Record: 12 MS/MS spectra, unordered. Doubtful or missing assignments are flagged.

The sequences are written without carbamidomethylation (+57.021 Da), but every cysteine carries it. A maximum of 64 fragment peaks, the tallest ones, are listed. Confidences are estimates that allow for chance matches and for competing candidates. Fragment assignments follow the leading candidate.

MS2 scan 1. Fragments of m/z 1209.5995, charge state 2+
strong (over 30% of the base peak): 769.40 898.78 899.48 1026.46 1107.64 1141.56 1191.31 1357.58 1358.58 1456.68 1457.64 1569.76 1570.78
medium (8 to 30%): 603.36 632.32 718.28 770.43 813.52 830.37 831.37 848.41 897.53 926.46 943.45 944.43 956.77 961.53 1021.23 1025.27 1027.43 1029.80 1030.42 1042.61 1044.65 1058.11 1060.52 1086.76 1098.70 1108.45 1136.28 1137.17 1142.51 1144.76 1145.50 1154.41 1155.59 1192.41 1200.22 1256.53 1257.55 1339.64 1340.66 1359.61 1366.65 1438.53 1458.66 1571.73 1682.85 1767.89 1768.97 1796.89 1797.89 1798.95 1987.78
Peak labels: 632.32 (y6), 769.40 (y7 +H), 897.53 (y8 +K), 1026.46 (y9 +E), 1141.56 (y10 +D), 1256.53 (y11 +D), 1357.58 (y12 +T), 1456.68 (y13 +V), 1569.76 (y14 +L), 1682.85 (y15 +I), 1796.89 (y16 +N), 898.78 (y16²⁺), 1086.76 (y19²⁺ +IFD), 848.41 (b8), 961.53 (b9 +L), 1060.52 (b10 +V), 1058.11 (b19²⁺), 1107.64 (b20²⁺ +V), 1339.64 (y12-H2O), 603.36 (b6-H2O), 718.28 (b7-NH3), 830.37 (b8-H2O), 831.37 (b8-NH3), 943.45 (b9-H2O), 944.43 (b9-NH3), 1042.61 (b10-H2O), 1767.89 (b16-H2O), 1200.22 (parent-H2O²⁺), 770.43 (y7 isotope), 1027.43 (y9 isotope), 1142.51 (y10 isotope), 1257.55 (y11 isotope), 1340.66 (y12-H2O isotope), 1358.58 (y12 isotope), 1457.64 (y13 isotope), 1570.78 (y14 isotope), 1768.97 (b16-H2O isotope), 1797.89 (y16 isotope)
Peptide: SGTIFDNILVTDDEKHAEEVGK selected as M+1, highly likely, 90%

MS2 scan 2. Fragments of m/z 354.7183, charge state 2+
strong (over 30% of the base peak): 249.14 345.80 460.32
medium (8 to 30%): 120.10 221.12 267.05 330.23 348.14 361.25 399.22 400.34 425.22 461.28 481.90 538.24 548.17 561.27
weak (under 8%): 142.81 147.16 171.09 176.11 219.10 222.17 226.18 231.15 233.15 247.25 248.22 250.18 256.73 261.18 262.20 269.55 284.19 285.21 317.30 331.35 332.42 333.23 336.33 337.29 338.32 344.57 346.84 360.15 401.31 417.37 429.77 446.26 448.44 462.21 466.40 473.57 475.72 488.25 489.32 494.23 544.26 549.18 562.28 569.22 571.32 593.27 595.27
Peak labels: -
Peptide: unassigned

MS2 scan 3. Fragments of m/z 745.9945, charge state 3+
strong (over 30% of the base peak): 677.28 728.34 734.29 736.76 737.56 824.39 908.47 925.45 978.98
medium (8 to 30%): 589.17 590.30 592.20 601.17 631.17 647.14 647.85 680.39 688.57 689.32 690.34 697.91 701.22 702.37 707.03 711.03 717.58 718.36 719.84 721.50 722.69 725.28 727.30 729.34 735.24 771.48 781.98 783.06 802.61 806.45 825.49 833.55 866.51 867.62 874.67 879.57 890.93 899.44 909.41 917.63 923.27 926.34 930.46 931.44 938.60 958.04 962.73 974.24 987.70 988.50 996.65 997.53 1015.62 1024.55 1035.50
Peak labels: -
Peptide: unassigned

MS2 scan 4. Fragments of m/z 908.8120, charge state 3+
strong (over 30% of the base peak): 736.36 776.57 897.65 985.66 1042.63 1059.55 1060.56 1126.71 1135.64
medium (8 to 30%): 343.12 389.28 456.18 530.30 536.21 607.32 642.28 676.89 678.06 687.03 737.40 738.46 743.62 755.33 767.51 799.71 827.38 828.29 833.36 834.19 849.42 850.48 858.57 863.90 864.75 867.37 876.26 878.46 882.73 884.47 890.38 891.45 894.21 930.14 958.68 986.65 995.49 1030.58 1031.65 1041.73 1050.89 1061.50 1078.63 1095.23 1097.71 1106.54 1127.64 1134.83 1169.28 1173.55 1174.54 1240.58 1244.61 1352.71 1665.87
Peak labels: 536.21 (y4), 743.62 (y13²⁺), 1041.73 (y18²⁺), 530.30 (b5), 884.47 (b8 +IQI), 1126.71 (b10 +LE), 995.49 (b18²⁺), 1095.23 (b20²⁺ +AK), 389.28 (y3-H2O), 867.37 (b8-NH3), 1127.64 (b10 isotope)
Peptide: SEANKIQILELTSNISTFAKEMEK, highly likely, 90%

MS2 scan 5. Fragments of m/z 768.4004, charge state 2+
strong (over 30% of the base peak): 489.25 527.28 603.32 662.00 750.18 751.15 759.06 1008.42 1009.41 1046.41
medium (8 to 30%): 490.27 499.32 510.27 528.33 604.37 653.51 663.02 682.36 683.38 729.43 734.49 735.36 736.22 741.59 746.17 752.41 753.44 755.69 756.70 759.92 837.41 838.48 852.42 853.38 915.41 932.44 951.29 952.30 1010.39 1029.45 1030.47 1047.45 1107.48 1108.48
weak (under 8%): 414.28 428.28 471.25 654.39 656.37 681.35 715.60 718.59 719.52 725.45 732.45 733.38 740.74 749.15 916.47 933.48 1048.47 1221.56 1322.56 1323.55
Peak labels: -
Peptide: unidentified

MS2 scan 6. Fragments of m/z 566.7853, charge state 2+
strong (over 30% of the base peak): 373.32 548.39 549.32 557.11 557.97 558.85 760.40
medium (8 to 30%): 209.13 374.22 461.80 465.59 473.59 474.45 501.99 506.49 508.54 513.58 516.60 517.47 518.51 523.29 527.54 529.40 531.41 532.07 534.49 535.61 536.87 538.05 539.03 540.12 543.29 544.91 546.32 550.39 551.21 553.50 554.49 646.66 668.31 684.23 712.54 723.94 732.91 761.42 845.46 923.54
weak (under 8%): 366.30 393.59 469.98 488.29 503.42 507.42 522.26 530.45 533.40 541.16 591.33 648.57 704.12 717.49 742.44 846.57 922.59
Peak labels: 845.46 (y8), 488.29 (b5), 557.97 (parent-H2O²⁺), 846.57 (y8 isotope)
Peptide: DATSLSWPAGK, about even, 55%

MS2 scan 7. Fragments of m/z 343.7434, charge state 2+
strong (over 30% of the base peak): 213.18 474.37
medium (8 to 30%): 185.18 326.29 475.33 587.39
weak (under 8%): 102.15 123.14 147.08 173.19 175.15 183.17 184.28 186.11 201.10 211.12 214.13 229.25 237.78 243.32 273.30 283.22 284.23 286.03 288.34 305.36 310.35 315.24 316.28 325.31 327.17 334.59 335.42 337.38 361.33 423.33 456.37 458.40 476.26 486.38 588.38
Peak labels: -
Peptide: unassigned

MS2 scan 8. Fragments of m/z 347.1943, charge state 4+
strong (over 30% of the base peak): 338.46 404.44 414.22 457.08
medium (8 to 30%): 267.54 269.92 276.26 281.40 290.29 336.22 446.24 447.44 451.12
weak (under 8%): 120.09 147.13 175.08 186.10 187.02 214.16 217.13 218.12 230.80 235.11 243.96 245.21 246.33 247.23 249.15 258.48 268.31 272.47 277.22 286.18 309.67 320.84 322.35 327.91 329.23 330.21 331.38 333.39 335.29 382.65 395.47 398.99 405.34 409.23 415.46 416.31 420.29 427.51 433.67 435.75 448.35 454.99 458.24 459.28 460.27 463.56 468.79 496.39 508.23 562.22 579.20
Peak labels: 147.13 (y1 +K), 460.27 (y4 +LVT), 404.44 (y7²⁺ +PLH), 269.92 (y7³⁺), 290.29 (b5²⁺), 338.46 (b6²⁺ +P), 414.22 (b11³⁺)
Peptide: QHEPSPLHLVTK, more likely than not, 75%

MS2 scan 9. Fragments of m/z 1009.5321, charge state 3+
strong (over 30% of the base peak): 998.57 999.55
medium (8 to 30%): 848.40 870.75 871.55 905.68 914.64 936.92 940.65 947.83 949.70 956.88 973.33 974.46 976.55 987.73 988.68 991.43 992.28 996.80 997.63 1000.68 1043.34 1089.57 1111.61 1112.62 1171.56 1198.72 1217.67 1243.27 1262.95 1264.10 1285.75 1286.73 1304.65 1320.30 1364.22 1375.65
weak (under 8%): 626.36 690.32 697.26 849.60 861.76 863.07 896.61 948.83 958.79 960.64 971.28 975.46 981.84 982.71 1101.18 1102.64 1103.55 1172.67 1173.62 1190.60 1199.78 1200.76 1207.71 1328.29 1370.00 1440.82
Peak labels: -
Peptide: not identified

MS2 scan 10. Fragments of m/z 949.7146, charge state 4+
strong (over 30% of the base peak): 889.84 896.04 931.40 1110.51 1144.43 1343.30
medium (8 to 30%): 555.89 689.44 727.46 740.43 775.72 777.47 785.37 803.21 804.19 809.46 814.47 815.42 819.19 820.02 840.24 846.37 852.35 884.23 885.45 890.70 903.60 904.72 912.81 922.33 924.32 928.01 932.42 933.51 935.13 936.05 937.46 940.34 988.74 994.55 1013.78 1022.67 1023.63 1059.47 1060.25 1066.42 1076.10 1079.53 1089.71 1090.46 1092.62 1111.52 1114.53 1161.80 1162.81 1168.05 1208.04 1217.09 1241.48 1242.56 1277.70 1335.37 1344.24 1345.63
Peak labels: -
Peptide: not identified

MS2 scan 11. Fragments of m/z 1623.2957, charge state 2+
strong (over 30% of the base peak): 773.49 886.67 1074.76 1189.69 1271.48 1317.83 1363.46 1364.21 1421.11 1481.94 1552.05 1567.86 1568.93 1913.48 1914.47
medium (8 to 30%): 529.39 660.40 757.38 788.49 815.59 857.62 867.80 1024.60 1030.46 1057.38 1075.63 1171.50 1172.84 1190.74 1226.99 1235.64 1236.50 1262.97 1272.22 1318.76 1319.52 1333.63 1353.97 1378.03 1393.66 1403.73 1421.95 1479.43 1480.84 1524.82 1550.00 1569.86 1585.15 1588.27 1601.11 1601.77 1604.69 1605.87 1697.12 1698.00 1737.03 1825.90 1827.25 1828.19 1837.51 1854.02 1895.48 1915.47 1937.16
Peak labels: -
Peptide: no reliable match

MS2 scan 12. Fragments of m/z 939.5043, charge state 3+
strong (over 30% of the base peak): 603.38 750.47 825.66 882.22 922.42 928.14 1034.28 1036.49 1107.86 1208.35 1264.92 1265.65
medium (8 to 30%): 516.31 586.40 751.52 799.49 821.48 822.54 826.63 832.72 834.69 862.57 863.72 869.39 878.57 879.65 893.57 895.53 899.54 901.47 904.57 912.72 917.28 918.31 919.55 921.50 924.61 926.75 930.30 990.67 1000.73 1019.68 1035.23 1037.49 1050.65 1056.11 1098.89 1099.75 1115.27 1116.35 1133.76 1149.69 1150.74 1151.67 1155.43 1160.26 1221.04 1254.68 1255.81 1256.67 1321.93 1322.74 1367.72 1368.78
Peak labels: -
Peptide: no confident match

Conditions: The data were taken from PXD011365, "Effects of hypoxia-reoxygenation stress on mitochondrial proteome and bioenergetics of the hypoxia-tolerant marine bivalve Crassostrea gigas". organism=Magallana gigas. The study asks how hypoxia-reoxygenation stress changes mitochondrial function and the mitochondrial proteome and phosphoproteome of the hypoxia-tolerant Pacific oyster. Gill mitochondria from oysters exposed to normoxia (control), 24 h hypoxia, or hypoxia followed by 1 h reoxygenation were analysed. Total mitochondrial proteome (n=3 per condition) and phosphoprotein-enriched fractions (n=5 per condition) were measured. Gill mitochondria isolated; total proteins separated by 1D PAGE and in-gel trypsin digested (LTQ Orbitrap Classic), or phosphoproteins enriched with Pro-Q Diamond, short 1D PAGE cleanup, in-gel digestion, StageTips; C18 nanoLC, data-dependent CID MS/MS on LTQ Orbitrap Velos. The digestion used trypsin. Fragments were measured at unit resolution, so match them within 0.5 m/z.